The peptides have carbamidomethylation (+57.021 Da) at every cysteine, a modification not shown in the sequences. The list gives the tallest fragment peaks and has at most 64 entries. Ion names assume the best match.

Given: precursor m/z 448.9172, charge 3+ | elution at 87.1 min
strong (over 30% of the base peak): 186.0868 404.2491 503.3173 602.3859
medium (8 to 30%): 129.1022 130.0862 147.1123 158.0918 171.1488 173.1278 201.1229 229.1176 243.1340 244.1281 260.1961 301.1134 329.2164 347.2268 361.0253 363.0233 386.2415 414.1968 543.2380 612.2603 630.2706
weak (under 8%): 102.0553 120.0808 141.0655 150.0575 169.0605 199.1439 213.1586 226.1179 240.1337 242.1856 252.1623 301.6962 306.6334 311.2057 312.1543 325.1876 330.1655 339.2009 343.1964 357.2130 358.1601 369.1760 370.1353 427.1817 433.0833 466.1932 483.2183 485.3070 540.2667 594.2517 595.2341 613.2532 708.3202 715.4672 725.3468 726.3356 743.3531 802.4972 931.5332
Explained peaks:
102.0553  imm. E
129.1022  y1-H2O
130.0862  y1-NH3
147.1123  y1
158.0918  a2
169.0605  b2-NH3
171.1488  internal VV-CO
173.1278  internal SL-CO
186.0868  b2
199.1439  internal VV
201.1229  internal SL
213.1586  internal LV
226.1179  internal VGS-H2O
229.1176  internal DL
242.1856  y2-H2O
243.1340  internal LE
244.1281  internal VGS
252.1623  y5²⁺
260.1961  y2
301.1134  b3
301.6962  y6²⁺
312.1543  internal LES-H2O
329.2164  y3-H2O
330.1655  internal LES
343.1964  internal VVGS
347.2268  y3
357.2130  internal VGSL
358.1601  internal DLE
386.2415  y4-H2O
404.2491  y4
414.1968  b4
485.3070  y5-H2O
503.3173  y5
543.2380  b5
602.3859  y6
612.2603  b6-H2O
630.2706  b6
715.4672  y7
725.3468  b7-H2O
743.3531  b7
802.4972  y8
Plausible peptides:
* NADLESLVVGSLK, probability 99%
Monoisotopic mass: 1343.7296 Da
Precursor mass error: +0.1 ppm
Explained intensity: 83%
Backbone bonds with an ion: 11 of 12
Order not fixed by the main ion series: N1-A2

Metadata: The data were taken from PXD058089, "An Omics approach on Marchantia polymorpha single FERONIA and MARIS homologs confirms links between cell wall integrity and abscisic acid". Biological source: Marchantia polymorpha. Experimental condition: run type: fraction series; material: thallus with rhizoids; pooled conditions: Tak-1, Tak-2, Mpfer-1, Mpmri-1; extract: strong cation exchange fractionation; fraction: SCX fraction 5. The protease used was trypsin. Peptides were fragmented with HCD and the spectra were recorded on Q Exactive Plus.